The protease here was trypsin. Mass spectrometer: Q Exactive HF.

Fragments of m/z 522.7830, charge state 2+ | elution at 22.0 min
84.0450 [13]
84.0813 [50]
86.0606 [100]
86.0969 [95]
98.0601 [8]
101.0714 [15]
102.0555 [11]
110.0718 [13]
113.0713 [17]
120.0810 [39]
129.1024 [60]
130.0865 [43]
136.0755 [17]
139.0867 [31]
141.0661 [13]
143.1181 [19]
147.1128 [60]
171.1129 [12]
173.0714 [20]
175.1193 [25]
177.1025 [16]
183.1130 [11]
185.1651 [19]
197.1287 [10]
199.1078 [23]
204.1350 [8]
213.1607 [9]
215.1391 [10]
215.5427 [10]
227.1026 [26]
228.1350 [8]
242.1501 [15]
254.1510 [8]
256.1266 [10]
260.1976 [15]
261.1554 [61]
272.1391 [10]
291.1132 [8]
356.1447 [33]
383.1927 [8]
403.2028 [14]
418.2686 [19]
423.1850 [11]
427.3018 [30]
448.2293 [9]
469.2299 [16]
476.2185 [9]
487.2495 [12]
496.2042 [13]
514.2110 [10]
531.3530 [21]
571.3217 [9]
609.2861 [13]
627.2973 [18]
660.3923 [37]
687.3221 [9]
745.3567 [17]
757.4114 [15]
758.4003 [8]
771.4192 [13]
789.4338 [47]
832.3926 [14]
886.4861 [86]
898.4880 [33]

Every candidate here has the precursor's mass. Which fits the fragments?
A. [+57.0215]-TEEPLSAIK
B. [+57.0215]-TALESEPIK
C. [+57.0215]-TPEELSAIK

Candidate C. How many b and y ions does each candidate match? 7 for A, 3 for B and 10 for C.

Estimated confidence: 0.85
Assigned peaks:
ion	m/z
y1	147.1128
y2	260.1976
y4	418.2686
y5	531.3530
y6	660.3923
y7	789.4338
y8	886.4861
b2	256.1266
b4	514.2110
b5	627.2973
y1-18	129.1024
y1-17	130.0865
y7-18	771.4192
b4-18	496.2042
b5-18	609.2861
a2	228.1350
internal PEE	356.1447
internal PEEL	469.2299
E-18 immonium	84.0450
K-17 immonium	84.0813
L/I immonium	86.0969
E immonium	102.0555